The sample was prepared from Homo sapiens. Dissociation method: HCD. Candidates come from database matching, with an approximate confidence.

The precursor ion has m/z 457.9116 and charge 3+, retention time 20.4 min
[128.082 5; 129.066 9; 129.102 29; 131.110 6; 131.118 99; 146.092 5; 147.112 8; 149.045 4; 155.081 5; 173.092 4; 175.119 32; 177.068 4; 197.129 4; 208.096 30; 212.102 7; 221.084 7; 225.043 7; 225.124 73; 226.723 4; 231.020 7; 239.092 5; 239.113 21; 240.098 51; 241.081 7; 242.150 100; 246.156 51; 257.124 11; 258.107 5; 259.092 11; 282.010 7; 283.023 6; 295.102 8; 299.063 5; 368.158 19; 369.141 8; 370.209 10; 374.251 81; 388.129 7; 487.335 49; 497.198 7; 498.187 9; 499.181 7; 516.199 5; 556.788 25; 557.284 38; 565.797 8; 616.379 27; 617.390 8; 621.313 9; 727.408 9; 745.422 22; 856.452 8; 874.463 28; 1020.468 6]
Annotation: 242.150 -> b2, 374.251 -> y3, 225.124 -> b2-NH3, 240.098 -> int(QE-H2O), 246.156 -> y2, 487.335 -> y4, 557.284 -> y9-NH3 2+, 175.119 -> y1, 874.463 -> y7, 616.379 -> y5, 556.788 -> y9-H2O 2+, 745.422 -> y6, 257.124 -> int(QQ), 259.092 -> int(EE), 370.209 -> b3, 727.408 -> y6-H2O, 621.313 -> y10-NH3 2+, 565.797 -> y9 2+, 856.452 -> y7-H2O, 241.081 -> int(EE-H2O), 258.107 -> int(QE)
Best candidate: LQQQEEEIKAR
Certainty: 99%
Other candidates: none close
PTMs: none
Elemental formula: C57H98N18O21
Explained intensity: 64%
Protein's organism: Homo sapiens
Neutral mass: 1370.713 Da